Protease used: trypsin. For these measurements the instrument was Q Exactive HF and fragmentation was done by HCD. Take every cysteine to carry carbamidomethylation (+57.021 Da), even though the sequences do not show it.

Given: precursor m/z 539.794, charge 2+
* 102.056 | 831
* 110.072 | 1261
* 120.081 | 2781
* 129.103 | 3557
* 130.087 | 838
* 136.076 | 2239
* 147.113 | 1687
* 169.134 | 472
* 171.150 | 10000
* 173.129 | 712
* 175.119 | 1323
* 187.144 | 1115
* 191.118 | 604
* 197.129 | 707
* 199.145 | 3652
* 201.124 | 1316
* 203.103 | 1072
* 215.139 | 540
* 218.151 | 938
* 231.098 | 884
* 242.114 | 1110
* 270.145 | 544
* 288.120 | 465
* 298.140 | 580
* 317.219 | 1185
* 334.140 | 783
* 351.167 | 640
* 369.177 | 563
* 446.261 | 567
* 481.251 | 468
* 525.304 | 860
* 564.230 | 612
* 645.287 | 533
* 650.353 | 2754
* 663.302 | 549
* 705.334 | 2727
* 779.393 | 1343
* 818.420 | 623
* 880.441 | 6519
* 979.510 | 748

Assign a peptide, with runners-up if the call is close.
VVTEGFEVAK
Reliability: confident, 99%

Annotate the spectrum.
immonium E (102.056) | immonium F (120.081) | y1-H2O (129.103) | y1-NH3 (130.087) | y1 (147.113) | a2 (171.150) | b2 (199.145) | y2-NH3 (201.124) | TE-CO internal (203.103) | y2 (218.151) | TE internal (231.098) | TEG internal (288.120) | y3 (317.219) | EGF internal (334.140) | y4 (446.261) | y9-H2O++ (481.251) | y6 (650.353) | y7 (779.393) | y8 (880.441) | y9 (979.510)

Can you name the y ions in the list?
y1, y2, y3, y4, y6, y7, y8 and y9.

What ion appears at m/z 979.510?
m/z 979.510 represents y9, namely the last 9 residues (VTEGFEVAK), charge 1+.